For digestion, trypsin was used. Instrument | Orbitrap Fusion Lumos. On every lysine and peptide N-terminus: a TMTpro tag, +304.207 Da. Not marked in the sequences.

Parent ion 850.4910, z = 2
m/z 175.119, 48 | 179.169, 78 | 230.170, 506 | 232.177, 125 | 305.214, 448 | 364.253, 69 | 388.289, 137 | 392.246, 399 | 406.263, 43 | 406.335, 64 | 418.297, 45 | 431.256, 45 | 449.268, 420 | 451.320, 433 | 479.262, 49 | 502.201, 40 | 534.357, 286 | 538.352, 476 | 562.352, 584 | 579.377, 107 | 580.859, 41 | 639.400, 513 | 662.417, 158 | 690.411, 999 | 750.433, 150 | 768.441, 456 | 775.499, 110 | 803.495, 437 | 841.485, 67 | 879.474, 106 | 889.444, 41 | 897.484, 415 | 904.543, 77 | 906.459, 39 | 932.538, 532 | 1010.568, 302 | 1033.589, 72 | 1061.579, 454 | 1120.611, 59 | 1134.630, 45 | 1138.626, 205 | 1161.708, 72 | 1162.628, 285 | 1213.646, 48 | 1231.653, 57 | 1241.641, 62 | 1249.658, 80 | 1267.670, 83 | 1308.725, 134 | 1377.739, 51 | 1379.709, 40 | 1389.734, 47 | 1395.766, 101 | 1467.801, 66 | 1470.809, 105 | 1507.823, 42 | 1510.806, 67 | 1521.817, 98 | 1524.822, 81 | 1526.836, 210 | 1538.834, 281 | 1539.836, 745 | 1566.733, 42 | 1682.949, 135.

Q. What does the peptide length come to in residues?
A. Residues: 10.

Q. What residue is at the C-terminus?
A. Lysine [K].

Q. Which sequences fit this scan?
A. SGLQLEETSK
Reliability: almost certain, 99%

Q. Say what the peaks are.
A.
y1 +K: 451.320
y2 +S: 538.352
y3 +T: 639.400
y4 +E: 768.441
y5 +E: 897.484
y6 +L: 1010.568
y7 +Q: 1138.626
y9 +GL: 1308.725
b1 +S: 392.246
b2 +G: 449.268
b3 +L: 562.352
b4 +Q: 690.411
b5 +L: 803.495
b6 +E: 932.538
b7 +E: 1061.579
b8 +T: 1162.628
b9 +S: 1249.658
y4-H2O: 750.433
y5-H2O: 879.474
y7-H2O: 1120.611
b2-H2O: 431.256
b9-H2O: 1231.653
a1: 364.253
a3: 534.357
a4: 662.417
a5: 775.499
a6: 904.543
a7: 1033.589
a8: 1134.630
parent-H2O^2: 841.485
cleaved tag: 305.214

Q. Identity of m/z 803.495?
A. The signal at m/z 803.495 is annotated b5: the first 5 residues (SGLQL), charge 1+.

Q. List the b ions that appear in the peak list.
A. b1, b2, b3, b4, b5, b6, b7, b8 and b9.